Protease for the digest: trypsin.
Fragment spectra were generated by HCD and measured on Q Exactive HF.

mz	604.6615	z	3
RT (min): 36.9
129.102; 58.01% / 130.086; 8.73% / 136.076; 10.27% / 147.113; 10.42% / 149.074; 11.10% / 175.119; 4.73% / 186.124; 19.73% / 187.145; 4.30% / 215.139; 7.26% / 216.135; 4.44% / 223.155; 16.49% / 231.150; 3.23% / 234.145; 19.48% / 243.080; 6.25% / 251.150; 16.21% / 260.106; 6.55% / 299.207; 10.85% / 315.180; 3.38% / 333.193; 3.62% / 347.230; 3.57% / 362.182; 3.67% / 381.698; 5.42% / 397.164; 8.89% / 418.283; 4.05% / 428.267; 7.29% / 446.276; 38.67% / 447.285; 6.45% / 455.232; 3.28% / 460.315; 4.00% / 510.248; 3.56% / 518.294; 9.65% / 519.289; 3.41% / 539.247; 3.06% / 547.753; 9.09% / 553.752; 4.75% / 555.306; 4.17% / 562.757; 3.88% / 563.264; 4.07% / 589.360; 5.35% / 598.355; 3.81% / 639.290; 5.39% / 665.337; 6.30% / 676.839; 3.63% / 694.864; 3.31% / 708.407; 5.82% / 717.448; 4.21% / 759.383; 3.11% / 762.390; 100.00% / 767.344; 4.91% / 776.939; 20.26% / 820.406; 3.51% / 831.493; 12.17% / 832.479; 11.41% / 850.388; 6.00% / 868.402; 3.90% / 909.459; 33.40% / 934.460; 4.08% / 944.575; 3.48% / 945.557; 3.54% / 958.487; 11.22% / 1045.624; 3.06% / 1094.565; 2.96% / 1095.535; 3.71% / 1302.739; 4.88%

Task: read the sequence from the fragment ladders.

From precursor m/z 604.6615 and charge 3+, the neutral mass comes to 1810.963 Da.

y ions, from the C-terminus, starting at water plus a proton (19.018):
y1 147.113: +128.095 = K
y2 234.145: +87.032 = S
y3 347.230: +113.085 = L/I
y4 460.315: +113.085 = L/I
y5 589.360: +129.045 = E
y6 717.448: +128.088 = K
y7 831.493: +114.045 = N
y8 944.575: +113.082 = L/I
y9 1045.624: +101.049 = T
y11 1302.739: +257.115 = a gap that may be A + W, or E + Q (this step gives no order)
Whole peptide (MH+) minus the last y ion: 509.23 = a gap, left open

b series | from N-terminus | start H+ (1.007):
b2 260.106: +259.099 = a gap that may be C(+57.02) + V, or M + Q (this step gives no order)
b3 397.164: +137.058 = H
b4 510.248: +113.084 = L/I
b5 639.290: +129.042 = E
b6 767.344: +128.054 = Q
b7 868.402: +101.058 = T
b9 1095.535: +227.133 = a gap that may be A + R, or L/I + N, or Q + V (this step gives no order)

Together the steps give {259.099}HLEQTLNKELLSK, with each open stretch written as its mass. Mass does not tell L from I, so L stands for either.

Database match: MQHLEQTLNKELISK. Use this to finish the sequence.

MQ accounts for the 259.099 gap (calc. 259.099).
Whole peptide: calculated 1810.961 Da, measured 1810.963.

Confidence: very high, 99%
Marked peaks: 129.102 (y1-H2O), 130.086 (y1-NH3), 147.113 (y1), 216.135 (y2-H2O), 234.145 (y2), 243.080 (b2-NH3), 260.106 (b2), 347.230 (y3), 397.164 (b3), 460.315 (y4), 510.248 (b4), 518.294 (y13^3), 589.360 (y5), 639.290 (b5), 676.839 (b11^2), 708.407 (y12^2), 717.448 (y6), 767.344 (b6), 776.939 (y13^2), 831.493 (y7), 850.388 (b7-H2O), 868.402 (b7), 944.575 (y8), 1045.624 (y9), 1095.535 (b9), 1302.739 (y11)